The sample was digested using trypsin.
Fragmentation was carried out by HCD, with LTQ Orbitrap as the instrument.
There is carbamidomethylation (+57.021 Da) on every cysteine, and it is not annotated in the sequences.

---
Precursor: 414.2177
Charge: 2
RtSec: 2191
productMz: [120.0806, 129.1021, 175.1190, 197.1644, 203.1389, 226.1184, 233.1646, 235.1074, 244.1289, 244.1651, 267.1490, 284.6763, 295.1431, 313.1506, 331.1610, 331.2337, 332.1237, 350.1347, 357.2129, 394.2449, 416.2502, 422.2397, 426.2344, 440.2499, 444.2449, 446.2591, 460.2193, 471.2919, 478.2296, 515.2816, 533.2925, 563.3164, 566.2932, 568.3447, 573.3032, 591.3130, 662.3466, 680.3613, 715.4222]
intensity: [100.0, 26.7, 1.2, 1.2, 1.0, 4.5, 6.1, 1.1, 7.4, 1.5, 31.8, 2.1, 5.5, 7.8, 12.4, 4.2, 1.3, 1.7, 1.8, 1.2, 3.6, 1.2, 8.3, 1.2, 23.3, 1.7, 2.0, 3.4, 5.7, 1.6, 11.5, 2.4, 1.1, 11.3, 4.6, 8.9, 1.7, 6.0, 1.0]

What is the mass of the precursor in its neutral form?
826.421 Da, calculated as (m/z − 1.00728) × 2.

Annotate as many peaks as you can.
203.1389 is y(2) +IA, 331.2337 is y(3) +K, 446.2591 is y(4) +D, 533.2925 is y(5) +S, 267.1490 is y(5)^2, 680.3613 is y(6) +F, 295.1431 is b(2) +FF, 313.1506 is b(5)^2 +SDK, 515.2816 is y(5)-H2O, 662.3466 is y(6)-H2O, 235.1074 is internal-FS, 244.1289 is internal-DK, 331.1610 is internal-SDK, 332.1237 is internal-FSD-H2O, 350.1347 is internal-FSD, 357.2129 is internal-DKI, 444.2449 is internal-SDKI, 478.2296 is internal-FSDK, 120.0806 is imm. F

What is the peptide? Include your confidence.
#1 FFSDKIA (prob. 99%)

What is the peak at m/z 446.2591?
That peak, m/z 446.2591, is y(4): the last 4 residues (DKIA), charge 1+.

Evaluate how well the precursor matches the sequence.
Taking 414.2185 as the calculated m/z, the error equals -2.0 ppm.